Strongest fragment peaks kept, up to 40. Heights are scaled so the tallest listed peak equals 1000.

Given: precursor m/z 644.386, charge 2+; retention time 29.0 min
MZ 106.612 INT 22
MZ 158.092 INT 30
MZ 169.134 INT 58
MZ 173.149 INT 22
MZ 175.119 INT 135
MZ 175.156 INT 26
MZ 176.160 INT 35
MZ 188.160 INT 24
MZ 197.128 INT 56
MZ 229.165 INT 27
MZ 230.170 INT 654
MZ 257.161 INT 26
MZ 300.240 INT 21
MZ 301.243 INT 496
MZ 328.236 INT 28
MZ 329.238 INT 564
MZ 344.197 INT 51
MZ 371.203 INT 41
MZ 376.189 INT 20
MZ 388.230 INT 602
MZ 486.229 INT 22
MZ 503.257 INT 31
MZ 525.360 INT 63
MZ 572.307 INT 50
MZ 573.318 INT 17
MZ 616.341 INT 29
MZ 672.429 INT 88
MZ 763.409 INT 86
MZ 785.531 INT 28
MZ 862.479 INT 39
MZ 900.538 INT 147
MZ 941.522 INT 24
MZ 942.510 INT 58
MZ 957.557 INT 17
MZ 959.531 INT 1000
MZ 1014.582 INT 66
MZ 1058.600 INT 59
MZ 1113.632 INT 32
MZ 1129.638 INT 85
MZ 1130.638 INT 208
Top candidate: [TMT6plex]-VPVFLDGGVR, 99%
Explained intensity: 88% | Cleavages seen: 9 of 9 | Precursor neutral mass: 1286.757 Da | Stretches of unproven order: none
Annotation:
158.092	y1-NH3
169.134	PV-CO internal
175.119	y1
197.128	PV internal
230.170	cleaved tag
257.161	y2-NH3
301.243	a1
329.238	b1
344.197	PVF internal
371.203	y4-NH3
376.189	FLD internal
388.230	y4
486.229	y5-NH3
503.257	y5
525.360	b3
572.307	PVFLD internal
616.341	y6
672.429	b4
763.409	y7
862.479	y8
900.538	b6
941.522	y9-H2O
942.510	y9-NH3
957.557	b7
959.531	y9
1014.582	b8

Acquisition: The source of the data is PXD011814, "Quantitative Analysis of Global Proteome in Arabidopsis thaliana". This sample is of Arabidopsis thaliana origin. Recorded for this sample: material: seedling. The protein sample was treated with trypsin for digestion. Acquisition: HCD on Q Exactive.